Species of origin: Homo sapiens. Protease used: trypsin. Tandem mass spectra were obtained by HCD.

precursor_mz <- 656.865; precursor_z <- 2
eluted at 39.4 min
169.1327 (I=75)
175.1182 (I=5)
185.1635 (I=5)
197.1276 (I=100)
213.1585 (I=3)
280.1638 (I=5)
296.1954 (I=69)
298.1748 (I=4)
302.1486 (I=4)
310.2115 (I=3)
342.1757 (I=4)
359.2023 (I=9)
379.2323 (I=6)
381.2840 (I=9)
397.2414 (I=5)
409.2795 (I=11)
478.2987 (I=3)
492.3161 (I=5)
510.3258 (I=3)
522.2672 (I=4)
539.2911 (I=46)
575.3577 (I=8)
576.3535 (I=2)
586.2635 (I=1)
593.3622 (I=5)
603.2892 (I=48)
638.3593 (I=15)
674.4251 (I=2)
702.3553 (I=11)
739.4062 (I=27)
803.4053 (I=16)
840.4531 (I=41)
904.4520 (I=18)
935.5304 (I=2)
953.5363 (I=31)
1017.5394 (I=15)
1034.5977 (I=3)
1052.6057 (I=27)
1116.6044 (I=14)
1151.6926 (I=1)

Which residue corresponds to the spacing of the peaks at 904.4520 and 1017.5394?
The observed gap, 113.0874, agrees with the residue mass of leucine or isoleucine (L/I), 113.0841.

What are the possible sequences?
PVVLTTVPM(ox)PSR [99%]

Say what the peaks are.
a2 at 169.1327, y1 at 175.1182, int(VL-CO) at 185.1635, b2 at 197.1276, int(VL) at 213.1585, int(TVP-H2O) at 280.1638, b3 at 296.1954, int(TVP) at 298.1748, y3-NH3 at 342.1757, y3 at 359.2023, a4 at 381.2840, b4 at 409.2795, b5-H2O at 492.3161, b5 at 510.3258, y5-CH4SO at 539.2911, y5-NH3 at 586.2635, b6-H2O at 593.3622, y5 at 603.2892, y6-CH4SO at 638.3593, y6 at 702.3553, y7-CH4SO at 739.4062, y7 at 803.4053, y8-CH4SO at 840.4531, y8 at 904.4520, y9-CH4SO at 953.5363, y9 at 1017.5394, y10-CH4SO at 1052.6057, y10 at 1116.6044

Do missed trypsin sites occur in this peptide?
Zero missed sites.